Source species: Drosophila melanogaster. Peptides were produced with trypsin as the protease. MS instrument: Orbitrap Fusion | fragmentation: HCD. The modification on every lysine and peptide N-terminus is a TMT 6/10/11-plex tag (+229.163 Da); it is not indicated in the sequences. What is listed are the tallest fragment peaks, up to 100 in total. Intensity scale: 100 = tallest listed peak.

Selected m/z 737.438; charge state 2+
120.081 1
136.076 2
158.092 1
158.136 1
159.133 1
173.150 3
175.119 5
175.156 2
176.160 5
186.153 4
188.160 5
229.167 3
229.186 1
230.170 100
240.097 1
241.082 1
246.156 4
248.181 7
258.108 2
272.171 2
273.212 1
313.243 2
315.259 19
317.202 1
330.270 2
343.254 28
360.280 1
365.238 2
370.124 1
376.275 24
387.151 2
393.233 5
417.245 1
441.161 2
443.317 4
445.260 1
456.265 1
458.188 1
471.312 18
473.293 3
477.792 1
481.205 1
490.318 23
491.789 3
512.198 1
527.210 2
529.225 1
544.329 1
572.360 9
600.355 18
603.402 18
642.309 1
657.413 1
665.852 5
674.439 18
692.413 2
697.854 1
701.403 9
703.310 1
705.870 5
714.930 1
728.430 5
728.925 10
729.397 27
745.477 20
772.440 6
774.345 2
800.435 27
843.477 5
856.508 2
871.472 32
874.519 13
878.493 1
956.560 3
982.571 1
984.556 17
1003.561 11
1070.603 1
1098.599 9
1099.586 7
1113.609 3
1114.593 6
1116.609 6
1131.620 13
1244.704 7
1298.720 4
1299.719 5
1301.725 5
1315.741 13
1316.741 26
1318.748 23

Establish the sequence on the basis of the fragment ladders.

Given a precursor m/z of 737.438 and a charge of 2+, the neutral mass equals 1472.861 Da.

The y-ion series, read from the C-terminus, with a start of 19.018 (water plus a proton):
y1 376.275: +357.257 = K(+229.16)
y2 490.318: +114.043 = N
y3 603.402: +113.084 = L/I
y4 674.439: +71.037 = A
y5 745.477: +71.038 = A
y6 874.519: +129.042 = E
y7 1003.561: +129.042 = E
y8 1131.620: +128.059 = Q
The last y ion falls 342.25 short of MH+, which corresponds to L/I with the terminal +229.16

Series: b; read from: N-terminus; start: a proton (1.007):
b1 343.254: +342.247 = L/I with the terminal +229.16
b2 471.312: +128.058 = Q
b3 600.355: +129.043 = E
b4 729.397: +129.042 = E
b5 800.435: +71.038 = A
b6 871.472: +71.037 = A
b7 984.556: +113.084 = L/I
b8 1098.599: +114.043 = N
Going from the last b ion to the whole peptide (MH+ minus water): 357.26 = K(+229.16)

The spectrum is assigned to LQEEAALNK, calculated mass 1472.860 Da. The mass differences alone cannot distinguish L from I.

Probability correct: 0.99
Annotation:
230.17  tag ion
240.10  int. QE-H2O
258.11  int. QE
315.26  a1
343.25  b1
376.28  y1
387.15  int. QEE
443.32  a2
458.19  int. QEEA
471.31  b2
473.29  y2-NH3
490.32  y2
572.36  a3
600.36  b3
603.40  y3
657.41  y4-NH3
674.44  y4
701.40  a4
728.43  p-H2O 2+
728.93  p-NH3 2+
729.40  b4
745.48  y5
772.44  a5
800.44  b5
843.48  a6
856.51  y6-H2O
871.47  b6
874.52  y6
956.56  a7
984.56  b7
1003.56  y7
1070.60  a8
1098.60  b8
1113.61  y8-H2O
1114.59  y8-NH3
1131.62  y8